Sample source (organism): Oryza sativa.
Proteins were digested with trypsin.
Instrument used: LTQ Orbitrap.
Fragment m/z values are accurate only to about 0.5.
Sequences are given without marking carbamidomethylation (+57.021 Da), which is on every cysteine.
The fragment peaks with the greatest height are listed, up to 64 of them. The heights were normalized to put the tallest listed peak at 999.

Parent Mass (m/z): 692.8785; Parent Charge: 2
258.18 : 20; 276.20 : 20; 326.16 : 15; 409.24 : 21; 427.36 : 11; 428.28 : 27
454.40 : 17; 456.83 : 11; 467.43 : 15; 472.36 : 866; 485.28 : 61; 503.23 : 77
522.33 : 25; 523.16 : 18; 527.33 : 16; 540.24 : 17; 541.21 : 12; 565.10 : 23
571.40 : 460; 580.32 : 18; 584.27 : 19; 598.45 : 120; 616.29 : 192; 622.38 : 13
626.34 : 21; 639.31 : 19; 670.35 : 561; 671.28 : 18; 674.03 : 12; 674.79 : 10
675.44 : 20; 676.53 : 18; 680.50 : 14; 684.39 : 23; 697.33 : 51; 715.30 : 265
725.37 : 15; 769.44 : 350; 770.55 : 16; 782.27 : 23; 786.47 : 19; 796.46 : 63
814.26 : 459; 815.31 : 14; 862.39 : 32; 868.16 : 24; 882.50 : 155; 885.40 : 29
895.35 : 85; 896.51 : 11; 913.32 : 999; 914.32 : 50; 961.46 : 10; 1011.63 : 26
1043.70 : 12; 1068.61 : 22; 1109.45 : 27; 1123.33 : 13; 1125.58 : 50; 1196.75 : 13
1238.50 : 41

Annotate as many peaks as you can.
472.36 is y_4; 571.40 is y_5; 670.35 is y_6; 769.44 is y_7; 882.50 is y_8; 1011.63 is y_9; 1068.61 is y_10; 1125.58 is y_11; 503.23 is b_6; 616.29 is b_7; 715.30 is b_8; 814.26 is b_9; 913.32 is b_10; 1109.45 is b_12; 1238.50 is b_13; 485.28 is b_6-18; 697.33 is b_8-18; 796.46 is b_9-18; 895.35 is b_10-18; 885.40 is a_10; 598.45 is b_7-18 or y_12(2+); 671.28 is y_6+i; 770.55 is y_7+i; 815.31 is b_9+i; 896.51 is b_10-18+i; 914.32 is b_10+i

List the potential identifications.
#1 GMAGGELVVVPVEK, 0.99

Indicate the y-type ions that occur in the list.
y4, y5, y6, y7, y8, y9, y10 and y11.